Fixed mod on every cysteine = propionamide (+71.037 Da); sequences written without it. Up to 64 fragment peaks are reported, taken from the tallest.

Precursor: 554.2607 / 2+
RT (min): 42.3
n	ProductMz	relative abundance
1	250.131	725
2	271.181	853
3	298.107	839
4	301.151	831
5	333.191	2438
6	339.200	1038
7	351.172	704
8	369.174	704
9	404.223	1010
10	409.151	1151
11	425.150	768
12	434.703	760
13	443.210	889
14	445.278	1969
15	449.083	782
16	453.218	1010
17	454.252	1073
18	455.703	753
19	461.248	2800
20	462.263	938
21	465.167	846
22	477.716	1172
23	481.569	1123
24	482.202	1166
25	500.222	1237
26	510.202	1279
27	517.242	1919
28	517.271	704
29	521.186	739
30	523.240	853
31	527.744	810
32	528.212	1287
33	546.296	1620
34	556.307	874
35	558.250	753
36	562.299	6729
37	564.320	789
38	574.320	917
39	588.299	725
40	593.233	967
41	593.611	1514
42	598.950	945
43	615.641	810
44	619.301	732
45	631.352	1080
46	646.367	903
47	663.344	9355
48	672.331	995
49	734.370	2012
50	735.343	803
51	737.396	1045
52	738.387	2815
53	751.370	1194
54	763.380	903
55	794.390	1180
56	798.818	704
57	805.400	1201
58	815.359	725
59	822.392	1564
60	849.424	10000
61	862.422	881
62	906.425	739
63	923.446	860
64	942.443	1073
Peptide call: EEWTTGAWK (0.99)
Modifications: none
Molecular formula: C51H70N12O16
Cleavages seen: 6 of 8
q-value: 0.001
Species: Homo sapiens
Peptide ends: one end was not made by the enzyme
Stretches of unproven order: W8-K9
Annotated peaks: 333.19 = y2, 404.22 = y3, 461.25 = y4, 528.21 = b4-H2O, 562.30 = y5, 663.34 = y6, 849.42 = y7

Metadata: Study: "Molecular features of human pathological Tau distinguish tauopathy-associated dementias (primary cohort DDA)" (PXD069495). The sample was taken from Homo sapiens. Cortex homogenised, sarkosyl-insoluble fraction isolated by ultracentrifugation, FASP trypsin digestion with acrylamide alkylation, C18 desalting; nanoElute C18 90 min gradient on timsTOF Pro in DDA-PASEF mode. Conditions of this sample: material: cerebral cortex; clinical group: Alzheimer disease; extract: sarkosyl-insoluble fraction. Proteins were cut into peptides with trypsin. MS/MS acquired on timsTOF Pro.